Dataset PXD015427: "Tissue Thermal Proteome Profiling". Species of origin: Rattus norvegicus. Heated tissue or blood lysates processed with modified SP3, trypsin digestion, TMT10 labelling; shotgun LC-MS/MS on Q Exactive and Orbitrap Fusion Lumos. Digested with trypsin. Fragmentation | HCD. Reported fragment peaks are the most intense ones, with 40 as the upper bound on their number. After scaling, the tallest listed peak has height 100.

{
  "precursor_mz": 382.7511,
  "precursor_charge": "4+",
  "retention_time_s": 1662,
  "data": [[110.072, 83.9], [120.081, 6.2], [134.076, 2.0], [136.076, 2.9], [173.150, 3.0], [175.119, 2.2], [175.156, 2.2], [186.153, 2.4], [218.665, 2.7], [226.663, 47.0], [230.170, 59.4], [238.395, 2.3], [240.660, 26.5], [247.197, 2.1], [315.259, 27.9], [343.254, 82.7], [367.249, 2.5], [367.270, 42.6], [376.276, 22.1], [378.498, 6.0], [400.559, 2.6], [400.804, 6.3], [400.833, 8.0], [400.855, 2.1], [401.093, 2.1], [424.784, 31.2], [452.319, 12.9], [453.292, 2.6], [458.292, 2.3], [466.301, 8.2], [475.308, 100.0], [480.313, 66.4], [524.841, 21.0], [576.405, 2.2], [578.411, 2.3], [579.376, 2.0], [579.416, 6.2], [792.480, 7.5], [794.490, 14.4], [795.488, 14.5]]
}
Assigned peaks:
  376.276 y1 +K[TMT6plex]
  367.270 y2++ +K[TMT6plex]
  424.784 y3++ +D
  475.308 y4++ +T
  524.841 y5++ +V
  343.254 b1 +[TMT6plex]-I
  480.313 b2 +H
  240.660 b2++
  579.376 b3 +V
  466.301 y4-H2O++
  315.259 a1
  452.319 a2
  378.498 p-NH3++++
  110.072 immonium H
  230.170 whole tag
Sequences that fit:
* [TMT6plex]-IHVTDK[TMT6plex]K[TMT6plex]	0.99
Modifications: a TMT 6/10/11-plex tag on the N-terminus, a TMT 6/10/11-plex tag on K6 and a TMT 6/10/11-plex tag on K7; Molecular formula: C61[13C]12H125N14[15N]3O17; Calculated mass: 1526.9753 Da; Intensity explained: 80%; Backbone bonds with an ion: 6 of 6; Measured neutral mass: 1526.975 Da; Residues whose order the peaks leave open: none